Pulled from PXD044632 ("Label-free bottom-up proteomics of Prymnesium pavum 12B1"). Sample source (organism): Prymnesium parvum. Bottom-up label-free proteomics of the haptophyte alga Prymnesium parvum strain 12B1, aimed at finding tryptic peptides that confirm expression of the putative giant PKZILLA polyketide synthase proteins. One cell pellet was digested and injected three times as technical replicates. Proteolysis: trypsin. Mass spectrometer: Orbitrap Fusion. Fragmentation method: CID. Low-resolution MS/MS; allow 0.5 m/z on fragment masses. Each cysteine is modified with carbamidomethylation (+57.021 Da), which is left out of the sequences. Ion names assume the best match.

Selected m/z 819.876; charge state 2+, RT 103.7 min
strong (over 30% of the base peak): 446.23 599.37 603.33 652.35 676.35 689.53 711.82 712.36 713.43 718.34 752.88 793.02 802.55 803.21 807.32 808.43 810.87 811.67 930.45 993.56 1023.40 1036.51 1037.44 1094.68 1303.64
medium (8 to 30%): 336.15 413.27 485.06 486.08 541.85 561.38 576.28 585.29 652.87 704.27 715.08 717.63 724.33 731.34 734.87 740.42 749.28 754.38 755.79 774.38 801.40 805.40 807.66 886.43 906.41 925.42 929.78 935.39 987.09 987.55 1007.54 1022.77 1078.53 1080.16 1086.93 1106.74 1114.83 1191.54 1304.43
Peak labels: 576.28 -> y5; 689.53 -> y6 +L; 935.39 -> y8 +DM; 1036.51 -> y9 +T; 1303.64 -> y12 +PGI; 652.35 -> y12++; 718.34 -> y13++ +M; 336.15 -> b3 +GM[+15.9949]M; 603.33 -> b6 +PGI; 704.27 -> b7 +T; 1191.54 -> b11; 585.29 -> b6-H2O; 801.40 -> b8-H2O; 810.87 -> p-H2O++
Proposed sequence: GM[+15.9949]MPGITDMLQDVSK
Confidence: leaning
Could also be: GMM[+15.9949]PGITDMLQDVSK (doubtful)
The fragments leave the site open.
Protein match: ferredoxin--NADP(+) reductase (AB1Y20_018307, A0AB34JQG2) | Protein positions: 322-336 | Species: Prymnesium parvum | Observed mass: 1637.737 Da